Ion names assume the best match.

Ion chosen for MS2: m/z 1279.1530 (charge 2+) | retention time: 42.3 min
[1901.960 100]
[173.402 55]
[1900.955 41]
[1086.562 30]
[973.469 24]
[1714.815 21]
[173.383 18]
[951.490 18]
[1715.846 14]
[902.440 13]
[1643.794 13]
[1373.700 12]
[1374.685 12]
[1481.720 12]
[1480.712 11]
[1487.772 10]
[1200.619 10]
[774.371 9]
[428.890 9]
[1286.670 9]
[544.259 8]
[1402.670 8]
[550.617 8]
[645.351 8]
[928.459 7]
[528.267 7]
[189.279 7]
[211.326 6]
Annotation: 528.27 -> internal PTTDL | 774.37 -> y6 | 902.44 -> y7 | 973.47 -> y8 | 1086.56 -> y9 | 1286.67 -> y11 | 1373.70 -> y12 | 1900.96 -> y17
Peptide matches:
* ELLSDVPTTDLSSILAQQQVQ[Deamidated]DR (doubtful)
* ELLSDVPTTDLSSILAQQ[Deamidated]QVQDR (doubtful)
* ELLSDVPTTDLSSILAQQQ[Deamidated]VQDR (doubtful)
The fragments leave the site open.
Taxon: Ferrimicrobium acidiphilum
Precursor neutral mass: 2556.291 Da

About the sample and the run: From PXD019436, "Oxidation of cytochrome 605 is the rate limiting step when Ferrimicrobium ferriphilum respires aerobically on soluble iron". The sample is from Ferrimicrobium acidiphilum DSM 19497. Sample details: run type: fraction series; strain: DSM 19497; material: cells; fraction: basic reverse phase fraction 10. Proteins were cut into peptides with trypsin. Fragmentation: HCD; instrument: Orbitrap Fusion.